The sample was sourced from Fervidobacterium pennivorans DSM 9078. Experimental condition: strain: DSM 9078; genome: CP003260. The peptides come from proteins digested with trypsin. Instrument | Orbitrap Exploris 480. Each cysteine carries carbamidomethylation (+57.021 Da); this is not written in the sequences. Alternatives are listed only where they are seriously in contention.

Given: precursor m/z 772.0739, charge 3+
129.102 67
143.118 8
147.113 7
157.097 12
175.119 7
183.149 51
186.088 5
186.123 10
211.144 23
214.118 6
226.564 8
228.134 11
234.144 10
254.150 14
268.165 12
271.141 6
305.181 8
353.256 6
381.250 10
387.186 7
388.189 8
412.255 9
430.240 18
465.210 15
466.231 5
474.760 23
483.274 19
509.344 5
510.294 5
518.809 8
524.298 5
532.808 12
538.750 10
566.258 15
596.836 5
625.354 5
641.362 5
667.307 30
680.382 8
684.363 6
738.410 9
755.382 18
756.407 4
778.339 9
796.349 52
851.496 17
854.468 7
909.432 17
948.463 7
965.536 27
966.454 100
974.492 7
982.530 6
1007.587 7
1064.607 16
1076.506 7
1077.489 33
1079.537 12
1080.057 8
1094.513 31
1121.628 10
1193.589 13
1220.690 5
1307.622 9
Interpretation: GVPIGIKDNINVQGIETTCASK
Reliability: confident, 99%
PTMs: only the fixed ones; Molecular formula: C98H168N28O34S; Precursor error: +0.0 ppm; Intensity explained: 66%; Cleavages seen: 15 of 21; Source protein: Glutamyl-tRNA(Gln) amidotransferase subunit A (gatA, H9UEJ7); Organism: Fervidobacterium pennivorans
Peak labels: 966.454 y9+ | 129.102 a2+ | 796.349 y7+ | 183.149 int PI-CO | 1077.489 y10-NH3+ | 1094.513 y10+ | 667.307 y6+ | 211.144 int PI | 909.432 y8+ | 465.210 y4+ | 566.258 y5+ | 254.150 b3+ | 1193.589 y11+ | 157.097 b2+ | 268.165 int PIG | 228.134 int NI | 234.144 y2+ | 1121.628 b11+ | 186.123 int NV-CO | 538.750 y10-H2O++ | 381.250 int PIGI | 778.339 y7-H2O+ | 1307.622 y12+ | 305.181 y3+ | 147.113 y1+ | 1076.506 y10-H2O+ | 974.492 y18++ | 1007.587 b10+ | 214.118 int NV | 1220.690 b12+ | 509.344 int PIGIK | 186.088 int QG